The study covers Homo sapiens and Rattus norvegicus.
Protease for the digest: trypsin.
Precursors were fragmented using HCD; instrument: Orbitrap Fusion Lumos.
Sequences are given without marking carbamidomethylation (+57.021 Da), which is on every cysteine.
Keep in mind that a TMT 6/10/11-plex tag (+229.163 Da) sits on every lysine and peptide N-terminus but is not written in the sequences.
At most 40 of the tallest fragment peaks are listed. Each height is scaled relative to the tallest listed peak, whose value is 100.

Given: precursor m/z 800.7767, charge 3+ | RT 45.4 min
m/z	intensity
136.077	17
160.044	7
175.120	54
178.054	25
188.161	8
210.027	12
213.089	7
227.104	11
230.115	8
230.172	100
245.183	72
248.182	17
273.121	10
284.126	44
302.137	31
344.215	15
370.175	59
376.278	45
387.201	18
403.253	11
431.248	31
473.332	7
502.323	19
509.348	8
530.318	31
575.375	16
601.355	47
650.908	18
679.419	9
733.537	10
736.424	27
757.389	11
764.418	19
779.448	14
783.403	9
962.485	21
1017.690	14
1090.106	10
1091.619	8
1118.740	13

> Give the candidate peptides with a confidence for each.
NSVAYM(+15.99)DQQTGNLKK (firm, 99%)

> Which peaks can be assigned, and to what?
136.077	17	imm Y
160.044	7	?
175.120	54	?
178.054	25	?
188.161	8	?
210.027	12	?
213.089	7	?
227.104	11	?
230.115	8	?
230.172	100	whole tag
245.183	72	?
248.182	17	?
273.121	10	int TGN
284.126	44	?
302.137	31	?
344.215	15	b1
370.175	59	?
376.278	45	y1
387.201	18	?
403.253	11	a2
431.248	31	b2
473.332	7	?
502.323	19	a3
509.348	8	y5 2+
530.318	31	b3
575.375	16	?
601.355	47	b4
650.908	18	?
679.419	9	y8-NH3 2+
733.537	10	y2
736.424	27	a5
757.389	11	?
764.418	19	b5
779.448	14	prec-CH4SO 3+
783.403	9	?
962.485	21	b7-CH4SO
1017.690	14	y5
1090.106	10	?
1091.619	8	?
1118.740	13	y6